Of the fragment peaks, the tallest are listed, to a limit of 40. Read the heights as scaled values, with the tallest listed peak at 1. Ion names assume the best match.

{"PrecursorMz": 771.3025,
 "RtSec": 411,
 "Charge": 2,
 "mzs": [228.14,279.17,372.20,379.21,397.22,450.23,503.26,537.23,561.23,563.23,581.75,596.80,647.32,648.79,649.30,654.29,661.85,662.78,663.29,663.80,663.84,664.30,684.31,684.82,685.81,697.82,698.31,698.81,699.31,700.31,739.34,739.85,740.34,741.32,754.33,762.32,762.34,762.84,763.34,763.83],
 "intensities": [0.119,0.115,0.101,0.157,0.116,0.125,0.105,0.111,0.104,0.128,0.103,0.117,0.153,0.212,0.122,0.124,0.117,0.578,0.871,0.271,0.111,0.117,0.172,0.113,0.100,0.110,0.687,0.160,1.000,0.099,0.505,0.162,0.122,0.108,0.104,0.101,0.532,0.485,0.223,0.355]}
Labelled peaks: b4 (397.22) | b6 (647.32) | b11(2+) (662.78) | b12(2+) (698.31) | b4-H2O (379.21)
Proposed sequence: AHSTYSDHDM[Oxidation]YAQ
Probability: 0.95
Mods: oxidation on M10
Chemical formula: C64H88N18O25S
Precursor error: +1.0 ppm
Share of listed intensity explained: 18%
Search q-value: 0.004
Observed mass: 1540.590 Da
Order not shown by the fragments: A1-T4, Y5-S6, D7-Y11

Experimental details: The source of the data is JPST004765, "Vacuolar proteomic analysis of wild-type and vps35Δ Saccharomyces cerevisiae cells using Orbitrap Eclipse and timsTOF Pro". Taxon: Saccharomyces cerevisiae. Recorded for this sample: strain: BY4741; material: isolated vacuoles; genotype: wild type; time: stationary phase. For digestion, trypsin was used. Fragment m/z values are accurate only to about 0.5.